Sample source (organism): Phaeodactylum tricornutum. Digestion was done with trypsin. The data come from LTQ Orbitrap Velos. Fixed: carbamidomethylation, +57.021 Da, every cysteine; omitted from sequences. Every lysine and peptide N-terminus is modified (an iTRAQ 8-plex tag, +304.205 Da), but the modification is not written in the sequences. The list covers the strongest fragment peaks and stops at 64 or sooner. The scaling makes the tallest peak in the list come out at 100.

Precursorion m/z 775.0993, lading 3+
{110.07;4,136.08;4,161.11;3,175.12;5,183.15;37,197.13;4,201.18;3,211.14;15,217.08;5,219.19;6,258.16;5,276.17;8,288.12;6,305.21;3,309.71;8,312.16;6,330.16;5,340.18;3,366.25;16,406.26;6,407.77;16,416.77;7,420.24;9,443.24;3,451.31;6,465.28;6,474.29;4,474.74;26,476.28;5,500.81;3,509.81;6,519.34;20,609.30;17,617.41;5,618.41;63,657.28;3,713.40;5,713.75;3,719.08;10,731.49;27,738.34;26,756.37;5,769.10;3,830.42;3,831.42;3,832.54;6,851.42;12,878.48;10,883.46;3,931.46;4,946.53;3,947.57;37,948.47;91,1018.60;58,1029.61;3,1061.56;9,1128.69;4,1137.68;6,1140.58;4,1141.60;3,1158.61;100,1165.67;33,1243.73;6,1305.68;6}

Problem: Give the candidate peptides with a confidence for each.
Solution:
* TLVITDAFPLPIEGFETR (very high)

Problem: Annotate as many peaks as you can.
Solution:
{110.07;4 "unassigned",136.08;4 "unassigned",161.11;3 "unassigned",175.12;5 "y1",183.15;37 "int(PL-CO)",197.13;4 "unassigned",201.18;3 "unassigned",211.14;15 "int(PL)",217.08;5 "int(TD)",219.19;6 "unassigned",258.16;5 "y2-H2O",276.17;8 "y2",288.12;6 "int(TDA)",305.21;3 "unassigned",309.71;8 "unassigned",312.16;6 "int(ITD-H2O)",330.16;5 "int(ITD)",340.18;3 "unassigned",366.25;16 "unassigned",406.26;6 "b1",407.77;16 "unassigned",416.77;7 "unassigned",420.24;9 "unassigned",443.24;3 "unassigned",451.31;6 "unassigned",465.28;6 "unassigned",474.29;4 "unassigned",474.74;26 "y8++",476.28;5 "unassigned",500.81;3 "unassigned",509.81;6 "unassigned",519.34;20 "b2",609.30;17 "y5",617.41;5 "unassigned",618.41;63 "b3",657.28;3 "unassigned",713.40;5 "unassigned",713.75;3 "unassigned",719.08;10 "unassigned",731.49;27 "b4",738.34;26 "y6",756.37;5 "unassigned",769.10;3 "prec-H2O+++",830.42;3 "unassigned",831.42;3 "unassigned",832.54;6 "b5",851.42;12 "y7",878.48;10 "unassigned",883.46;3 "unassigned",931.46;4 "y8-NH3",946.53;3 "unassigned",947.57;37 "b6",948.47;91 "y8",1018.60;58 "b7",1029.61;3 "unassigned",1061.56;9 "y9",1128.69;4 "unassigned",1137.68;6 "a8",1140.58;4 "unassigned",1141.60;3 "y10-NH3",1158.61;100 "y10",1165.67;33 "b8",1243.73;6 "unassigned",1305.68;6 "y11"}

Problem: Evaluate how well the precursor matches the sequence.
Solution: The m/z should be 775.0999 in theory, so the error is -0.7 ppm.

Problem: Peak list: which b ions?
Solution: b1, b2, b3, b4, b5, b6, b7 and b8.